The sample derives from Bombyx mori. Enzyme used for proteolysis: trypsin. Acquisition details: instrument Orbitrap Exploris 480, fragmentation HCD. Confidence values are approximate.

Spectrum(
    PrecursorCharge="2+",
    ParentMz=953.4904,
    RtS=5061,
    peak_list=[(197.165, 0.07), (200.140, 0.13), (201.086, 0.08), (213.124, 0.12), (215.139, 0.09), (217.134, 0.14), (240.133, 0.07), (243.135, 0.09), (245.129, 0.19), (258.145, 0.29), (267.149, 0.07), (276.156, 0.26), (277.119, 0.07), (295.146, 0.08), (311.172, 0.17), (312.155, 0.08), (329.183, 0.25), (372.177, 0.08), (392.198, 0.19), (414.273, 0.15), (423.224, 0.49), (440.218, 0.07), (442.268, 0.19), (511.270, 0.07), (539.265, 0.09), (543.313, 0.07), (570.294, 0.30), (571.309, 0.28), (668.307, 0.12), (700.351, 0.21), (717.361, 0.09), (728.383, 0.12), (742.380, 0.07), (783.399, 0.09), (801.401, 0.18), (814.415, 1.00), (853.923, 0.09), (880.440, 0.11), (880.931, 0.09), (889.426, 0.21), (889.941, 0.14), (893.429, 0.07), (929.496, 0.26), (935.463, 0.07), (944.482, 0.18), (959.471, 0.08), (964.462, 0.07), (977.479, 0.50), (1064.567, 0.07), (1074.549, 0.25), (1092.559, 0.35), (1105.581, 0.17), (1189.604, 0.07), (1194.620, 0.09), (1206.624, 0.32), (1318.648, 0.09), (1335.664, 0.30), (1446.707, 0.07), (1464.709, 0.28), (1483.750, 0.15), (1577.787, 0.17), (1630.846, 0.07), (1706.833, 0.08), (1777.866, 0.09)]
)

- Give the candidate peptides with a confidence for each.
  KAELEETKYPFFFEK [confident, 99%]

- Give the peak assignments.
  y6 = 814.415 | y7 = 977.479 | y3 = 423.224 | b9 = 1092.559 | y9 = 1206.624 | y10 = 1335.664 | y4 = 570.294 | y2-H2O = 258.145 | b5 = 571.309 | y11 = 1464.709 | y2 = 276.156 | b8 = 929.496 | b3 = 329.183 | b9-H2O = 1074.549 | b6 = 700.351 | b7-H2O++ = 392.198 | b4 = 442.268 | internal PF = 245.129 | b7 = 801.401 | prec-H2O++ = 944.482 | b3-H2O = 311.172 | y12 = 1577.787 | y8 = 1105.581 | a4 = 414.273 | b12 = 1483.750 | internal PF-CO = 217.134 | b2 = 200.140 | internal PFFFE = 668.307 | b14++ = 880.440 | y14-NH3++ = 880.931 | internal PFFF = 539.265 | y14 = 1777.866 | y13++ = 853.923 | internal EL-CO = 215.139 | y5 = 717.361 | internal EL = 243.135 | internal ELE = 372.177 | b3-NH3 = 312.155 | y7-H2O = 959.471 | internal AE = 201.086 | internal FF = 295.146 | y13 = 1706.833 | b10 = 1189.604 | y11-H2O = 1446.707 | internal FF-CO = 267.149 | a9 = 1064.567 | b12++ = 742.380 | internal FE = 277.119 | a5 = 543.313